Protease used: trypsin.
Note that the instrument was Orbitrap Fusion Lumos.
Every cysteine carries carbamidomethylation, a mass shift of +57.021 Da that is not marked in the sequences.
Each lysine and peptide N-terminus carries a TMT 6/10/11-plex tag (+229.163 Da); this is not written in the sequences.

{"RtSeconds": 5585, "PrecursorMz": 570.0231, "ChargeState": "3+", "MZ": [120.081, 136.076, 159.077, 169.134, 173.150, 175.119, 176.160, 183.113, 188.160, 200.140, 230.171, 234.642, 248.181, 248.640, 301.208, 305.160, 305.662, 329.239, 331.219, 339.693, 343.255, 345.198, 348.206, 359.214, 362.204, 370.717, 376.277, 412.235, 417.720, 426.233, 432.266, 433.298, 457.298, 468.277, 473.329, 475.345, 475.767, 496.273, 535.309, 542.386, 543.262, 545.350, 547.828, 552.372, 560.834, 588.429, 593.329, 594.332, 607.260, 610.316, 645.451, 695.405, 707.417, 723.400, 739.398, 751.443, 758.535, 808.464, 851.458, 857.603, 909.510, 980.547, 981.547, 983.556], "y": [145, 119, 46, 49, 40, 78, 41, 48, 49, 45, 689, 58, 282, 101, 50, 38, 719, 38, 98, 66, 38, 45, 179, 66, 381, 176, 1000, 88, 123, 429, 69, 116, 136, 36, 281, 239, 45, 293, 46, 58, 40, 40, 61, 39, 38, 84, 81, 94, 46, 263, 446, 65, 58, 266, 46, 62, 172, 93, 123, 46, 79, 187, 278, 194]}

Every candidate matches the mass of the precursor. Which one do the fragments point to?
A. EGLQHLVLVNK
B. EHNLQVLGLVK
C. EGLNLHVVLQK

Chosen: B (EHNLQVLGLVK).

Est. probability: 99%
Identified fragments: y1 +K 376.277; y2 +V 475.345; y3 +L 588.429; y4 +G 645.451; y5 +L 758.535; y6 +V 857.603; b1 +E 359.214; b2 +H 496.273; b2^2+ 248.640; b3 +N 610.316; b3^2+ 305.662; b4 +L 723.400; b4^2+ 362.204; b5 +Q 851.458; b5^2+ 426.233; b6^2+ +V 475.767; b5-NH3^2+ 417.720; a1 331.219; a2 468.277; a4 695.405; cleaved tag 230.171